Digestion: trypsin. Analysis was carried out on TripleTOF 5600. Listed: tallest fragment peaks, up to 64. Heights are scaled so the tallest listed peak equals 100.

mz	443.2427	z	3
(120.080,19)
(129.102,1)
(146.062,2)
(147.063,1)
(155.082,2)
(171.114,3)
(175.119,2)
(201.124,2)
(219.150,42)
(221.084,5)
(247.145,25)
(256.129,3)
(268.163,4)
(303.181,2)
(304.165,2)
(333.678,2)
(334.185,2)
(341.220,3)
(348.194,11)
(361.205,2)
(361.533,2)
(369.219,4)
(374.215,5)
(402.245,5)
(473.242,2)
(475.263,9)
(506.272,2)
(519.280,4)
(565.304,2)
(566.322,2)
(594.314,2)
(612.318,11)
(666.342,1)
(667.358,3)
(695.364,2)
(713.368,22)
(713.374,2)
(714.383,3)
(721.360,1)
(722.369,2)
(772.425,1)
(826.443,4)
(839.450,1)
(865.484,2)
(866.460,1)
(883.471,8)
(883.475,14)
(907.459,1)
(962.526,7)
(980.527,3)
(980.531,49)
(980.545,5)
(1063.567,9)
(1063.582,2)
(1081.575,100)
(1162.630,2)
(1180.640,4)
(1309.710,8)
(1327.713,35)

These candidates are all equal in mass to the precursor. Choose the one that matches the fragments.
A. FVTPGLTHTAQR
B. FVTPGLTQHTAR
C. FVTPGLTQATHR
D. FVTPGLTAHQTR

Answer A: FVTPGLTHTAQR. Looking at matched b and y ions, we get 13 for A, 10 for B, 10 for C and 10 for D.

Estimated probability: 0.99
Annotated peaks:
m/z 120.080: F immonium
m/z 155.082: int PG
m/z 171.114: int GL
m/z 175.119: y1
m/z 201.124: int VT
m/z 219.150: a2
m/z 247.145: b2
m/z 256.129: int TPG
m/z 268.163: int PGL
m/z 303.181: y2
m/z 348.194: b3
m/z 374.215: y3
m/z 475.263: y4
m/z 506.272: int PGLTH
m/z 594.314: y5-H2O
m/z 612.318: y5
m/z 695.364: y6-H2O
m/z 713.368: y6
m/z 826.443: y7
m/z 866.460: y8-NH3
m/z 883.475: y8
m/z 962.526: y9-H2O
m/z 980.527: y9
m/z 1063.567: y10-H2O
m/z 1081.575: y10
m/z 1162.630: y11-H2O
m/z 1180.640: y11
m/z 1327.713: p